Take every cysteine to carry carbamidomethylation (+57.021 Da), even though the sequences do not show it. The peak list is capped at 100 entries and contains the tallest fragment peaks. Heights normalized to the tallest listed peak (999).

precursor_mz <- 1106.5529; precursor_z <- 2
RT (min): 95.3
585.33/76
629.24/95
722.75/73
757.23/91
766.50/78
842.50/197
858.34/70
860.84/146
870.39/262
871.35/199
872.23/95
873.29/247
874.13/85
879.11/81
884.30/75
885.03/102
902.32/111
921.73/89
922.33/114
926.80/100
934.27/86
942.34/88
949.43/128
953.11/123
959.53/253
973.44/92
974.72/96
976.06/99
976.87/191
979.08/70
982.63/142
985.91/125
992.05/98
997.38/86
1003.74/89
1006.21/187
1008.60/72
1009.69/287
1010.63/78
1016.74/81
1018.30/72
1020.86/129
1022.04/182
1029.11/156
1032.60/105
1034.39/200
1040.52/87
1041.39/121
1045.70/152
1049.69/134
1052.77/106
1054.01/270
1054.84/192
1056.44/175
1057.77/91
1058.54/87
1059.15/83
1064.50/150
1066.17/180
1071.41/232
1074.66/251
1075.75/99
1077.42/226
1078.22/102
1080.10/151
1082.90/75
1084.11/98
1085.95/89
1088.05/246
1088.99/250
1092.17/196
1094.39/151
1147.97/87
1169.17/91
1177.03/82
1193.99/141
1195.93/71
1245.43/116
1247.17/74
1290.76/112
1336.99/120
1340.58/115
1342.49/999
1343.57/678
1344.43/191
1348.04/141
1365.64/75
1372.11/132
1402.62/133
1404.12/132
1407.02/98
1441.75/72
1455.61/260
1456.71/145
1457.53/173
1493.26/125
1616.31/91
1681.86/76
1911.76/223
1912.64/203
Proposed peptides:
  CGLAELLLPENEPGSSIMPGK - fairly high, 90%
PTMs: only the fixed ones | Error: -0.1 ppm | Cleavages seen: 6 of 20 | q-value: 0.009 | Stretches of unproven order: C1-E5, E10-E12, P13-M18, P19-K21
Matched peaks:
757.23: b7
870.39: b8
873.29: y9
874.13: y9 M+1
949.43: b9-H2O
1245.43: y12
1342.49: y13
1343.57: y13 M+1
1455.61: y14
1456.71: y14 M+1
1681.86: y16
1911.76: b18
1912.64: b18 M+1

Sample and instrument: The sample comes from Pieris rapae rapae. Proteolysis: trypsin. Instrument: Orbitrap Fusion Lumos (fragmentation by CID). MS2 resolution: low (0.5 m/z tolerance).